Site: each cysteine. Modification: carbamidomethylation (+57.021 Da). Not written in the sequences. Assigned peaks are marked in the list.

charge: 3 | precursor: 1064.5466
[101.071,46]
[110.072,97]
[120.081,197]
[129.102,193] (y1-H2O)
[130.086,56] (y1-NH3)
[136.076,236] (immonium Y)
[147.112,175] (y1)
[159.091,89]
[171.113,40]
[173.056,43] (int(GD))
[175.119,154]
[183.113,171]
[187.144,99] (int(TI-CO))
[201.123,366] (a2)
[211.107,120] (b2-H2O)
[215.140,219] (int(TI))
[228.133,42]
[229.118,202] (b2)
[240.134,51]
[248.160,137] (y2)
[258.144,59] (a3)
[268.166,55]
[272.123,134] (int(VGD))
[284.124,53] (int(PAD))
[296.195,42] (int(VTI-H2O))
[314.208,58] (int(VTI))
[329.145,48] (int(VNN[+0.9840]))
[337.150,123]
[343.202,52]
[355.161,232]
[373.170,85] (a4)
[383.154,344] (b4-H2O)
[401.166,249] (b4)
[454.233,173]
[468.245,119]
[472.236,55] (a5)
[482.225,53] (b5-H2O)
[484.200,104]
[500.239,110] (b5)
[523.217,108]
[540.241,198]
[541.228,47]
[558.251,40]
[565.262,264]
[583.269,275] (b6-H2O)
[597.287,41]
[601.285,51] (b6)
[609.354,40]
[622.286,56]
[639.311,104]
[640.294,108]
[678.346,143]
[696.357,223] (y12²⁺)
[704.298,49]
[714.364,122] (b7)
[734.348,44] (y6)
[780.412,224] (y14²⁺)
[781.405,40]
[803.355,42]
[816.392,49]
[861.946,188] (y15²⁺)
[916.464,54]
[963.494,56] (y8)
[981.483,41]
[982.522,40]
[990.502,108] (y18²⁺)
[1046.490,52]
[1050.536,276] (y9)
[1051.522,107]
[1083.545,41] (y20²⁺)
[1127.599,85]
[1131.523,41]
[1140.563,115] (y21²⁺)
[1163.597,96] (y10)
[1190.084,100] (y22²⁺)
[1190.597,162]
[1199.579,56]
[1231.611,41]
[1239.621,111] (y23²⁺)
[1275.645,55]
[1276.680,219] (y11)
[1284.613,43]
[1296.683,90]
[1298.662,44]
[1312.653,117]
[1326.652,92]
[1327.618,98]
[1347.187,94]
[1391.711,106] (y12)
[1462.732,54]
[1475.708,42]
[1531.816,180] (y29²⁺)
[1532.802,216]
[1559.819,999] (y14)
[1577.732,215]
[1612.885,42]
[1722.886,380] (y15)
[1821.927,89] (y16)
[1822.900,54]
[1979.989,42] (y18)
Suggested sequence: EVGDVTIVVNN[+0.9840]AGTVYPADLLSTKDEEITK (likely); EVGDVTIVVN[+0.9840]NAGTVYPADLLSTKDEEITK (long shot)
The site of the modification is ambiguous.
Observed mass: 3190.618 Da

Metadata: Sample: Homo sapiens. Conditions of this sample: material: liver tissue; method: LC-MS/MS, Q Exactive HF. The digestion used trypsin. For these spectra the fragmentation method was HCD.